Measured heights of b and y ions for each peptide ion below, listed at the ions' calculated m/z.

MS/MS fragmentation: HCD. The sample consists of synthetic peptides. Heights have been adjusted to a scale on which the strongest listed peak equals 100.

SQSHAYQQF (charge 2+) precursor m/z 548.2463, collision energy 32
166.086 66 y1
216.098 33 b2
294.145 11 y2
337.648 24 b6²⁺
401.678 45 b7²⁺
440.189 36 b4
511.226 100 b5
674.289 80 b6
802.348 87 b7
930.406 31 b8

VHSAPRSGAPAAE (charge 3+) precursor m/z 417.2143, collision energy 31
148.060 100 y1
219.098 33 y2
237.135 68 b2
324.167 8 b3
368.198 1 b7²⁺
396.709 2 b8²⁺
432.228 61 b9²⁺
458.225 5 y5
480.754 17 b10²⁺
516.273 42 b11²⁺
551.791 4 b12²⁺
575.784 2 y12²⁺
863.448 26 b9
1031.538 7 b11

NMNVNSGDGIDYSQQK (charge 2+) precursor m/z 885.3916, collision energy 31
147.113 7 y1
246.091 100 b2
275.171 12 y2
360.134 68 b3
403.230 9 y3
459.202 28 b4
490.262 43 y4
573.245 3 b5
653.325 41 y5
660.277 3 b6
768.352 45 y6
881.436 4 y7
938.458 40 y8
1053.485 13 y9
1110.506 40 y10
1197.538 41 y11
1311.581 58 y12
1410.650 15 y13
1524.693 7 y14

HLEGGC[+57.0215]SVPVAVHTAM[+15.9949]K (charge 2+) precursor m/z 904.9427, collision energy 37
147.113 7 y1
251.150 100 b2
294.148 9 y2
365.185 13 y3
380.193 13 b3
437.214 4 b4
466.233 12 y4
494.236 6 b5
603.292 14 y5
654.266 11 b6
702.360 4 y6
741.298 13 b7
773.397 4 y7
840.367 29 b8
969.519 18 y9
1036.488 4 b10
1107.525 13 b11
1206.594 15 b12

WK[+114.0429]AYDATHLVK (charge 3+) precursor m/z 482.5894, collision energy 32
147.113 73 y1
246.181 28 y2
248.666 32 y4²⁺
299.190 16 y5²⁺
334.708 29 y6²⁺
359.265 31 y3
389.680 7 b5²⁺
392.222 13 y7²⁺
429.224 22 b2
473.753 25 y8²⁺
496.324 56 y4
500.262 29 b3
509.272 48 y9²⁺
544.251 40 b8²⁺
597.372 52 y5
600.793 12 b9²⁺
630.341 18 y10²⁺
663.325 9 b4
668.409 53 y6
778.352 22 b5
783.436 100 y7
849.389 15 b6
946.499 36 y8
950.437 20 b7
1017.536 25 y9

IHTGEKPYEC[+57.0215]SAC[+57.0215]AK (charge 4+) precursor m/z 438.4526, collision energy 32
147.113 34 y1
189.594 2 y3²⁺
218.150 38 y2
251.150 91 b2
268.628 2 y5²⁺
352.198 15 b3
352.510 2 b9³⁺
378.181 100 y3
449.218 79 y4
463.740 31 b8²⁺
528.261 29 b9²⁺
536.250 60 y5
538.262 20 b5
543.223 2 y9²⁺
608.277 4 b10²⁺
666.357 7 b6
696.280 11 y6

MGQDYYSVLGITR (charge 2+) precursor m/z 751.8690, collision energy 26
175.119 4 y1
189.069 5 b2
276.167 22 y2
317.128 19 b3
389.251 6 y3
432.155 27 b4
446.272 45 y4
559.356 42 y5
595.218 18 b5
657.838 12 y11²⁺
658.425 20 y6
686.349 3 y12²⁺
745.457 83 y7
758.281 10 b6
845.313 2 b7
908.520 100 y8
944.382 5 b8
1057.466 5 b9
1071.583 43 y9
1114.487 2 b10
1186.610 52 y10
1227.571 3 b11
1314.669 2 y11
1371.690 11 y12